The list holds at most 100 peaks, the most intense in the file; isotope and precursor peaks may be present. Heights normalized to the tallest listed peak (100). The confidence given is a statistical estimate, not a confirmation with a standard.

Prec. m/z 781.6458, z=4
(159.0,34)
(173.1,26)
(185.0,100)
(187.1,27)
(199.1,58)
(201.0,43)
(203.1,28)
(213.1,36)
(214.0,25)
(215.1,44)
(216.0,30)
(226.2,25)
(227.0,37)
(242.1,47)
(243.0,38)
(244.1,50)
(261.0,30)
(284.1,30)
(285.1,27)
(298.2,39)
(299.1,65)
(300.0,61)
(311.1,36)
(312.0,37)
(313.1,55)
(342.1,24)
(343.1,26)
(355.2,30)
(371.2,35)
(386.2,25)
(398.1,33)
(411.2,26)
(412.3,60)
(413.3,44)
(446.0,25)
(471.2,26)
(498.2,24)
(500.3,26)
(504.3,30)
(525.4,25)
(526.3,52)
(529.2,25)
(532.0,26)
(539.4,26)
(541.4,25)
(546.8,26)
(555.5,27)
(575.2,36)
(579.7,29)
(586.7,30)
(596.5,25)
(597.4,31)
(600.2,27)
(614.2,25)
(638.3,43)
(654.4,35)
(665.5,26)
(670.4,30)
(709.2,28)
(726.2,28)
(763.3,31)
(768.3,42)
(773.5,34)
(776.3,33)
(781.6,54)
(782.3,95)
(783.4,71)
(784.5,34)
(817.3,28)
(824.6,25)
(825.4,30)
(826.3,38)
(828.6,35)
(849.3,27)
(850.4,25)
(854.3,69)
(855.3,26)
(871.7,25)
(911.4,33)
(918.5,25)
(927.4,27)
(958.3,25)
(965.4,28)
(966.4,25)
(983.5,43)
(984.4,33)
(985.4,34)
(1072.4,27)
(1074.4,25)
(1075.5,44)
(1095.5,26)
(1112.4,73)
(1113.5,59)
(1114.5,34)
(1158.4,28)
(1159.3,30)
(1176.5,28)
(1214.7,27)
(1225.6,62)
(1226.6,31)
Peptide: no confident match

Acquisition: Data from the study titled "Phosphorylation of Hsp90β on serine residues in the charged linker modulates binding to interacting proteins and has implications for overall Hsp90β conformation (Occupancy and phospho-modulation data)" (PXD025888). The sample analysed here came from Homo sapiens. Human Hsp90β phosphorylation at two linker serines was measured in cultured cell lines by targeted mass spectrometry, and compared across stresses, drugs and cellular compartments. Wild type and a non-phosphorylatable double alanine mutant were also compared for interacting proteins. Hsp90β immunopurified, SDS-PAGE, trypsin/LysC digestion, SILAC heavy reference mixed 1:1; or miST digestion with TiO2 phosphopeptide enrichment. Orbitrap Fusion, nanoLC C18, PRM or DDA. Acquisition was done on Orbitrap Fusion. Fragment tolerance: 0.5 m/z.